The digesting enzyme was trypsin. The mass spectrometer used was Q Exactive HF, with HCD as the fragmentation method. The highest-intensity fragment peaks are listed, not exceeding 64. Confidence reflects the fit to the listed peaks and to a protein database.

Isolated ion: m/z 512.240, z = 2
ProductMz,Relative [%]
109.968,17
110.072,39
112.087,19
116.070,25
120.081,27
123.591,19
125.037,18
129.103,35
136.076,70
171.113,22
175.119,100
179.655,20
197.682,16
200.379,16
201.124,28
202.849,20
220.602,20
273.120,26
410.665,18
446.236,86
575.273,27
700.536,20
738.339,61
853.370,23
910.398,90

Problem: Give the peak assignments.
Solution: 175.119 = y1 | 446.236 = y4 | 575.273 = y5 | 738.339 = y6 | 853.370 = y7 | 910.398 = y8 | 171.113 = b2 | 273.120 = y2-NH3 | 112.087 = immonium R-NH3 | 136.076 = immonium Y

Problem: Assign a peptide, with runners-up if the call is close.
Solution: IGDYEGVDR
P(correct): 99%

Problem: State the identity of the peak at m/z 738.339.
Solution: You are looking at y6 at m/z 738.339, which corresponds to the last 6 residues (YEGVDR), charge 1+.

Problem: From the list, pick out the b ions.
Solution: b2.

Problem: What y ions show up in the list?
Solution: y1, y4, y5, y6, y7 and y8.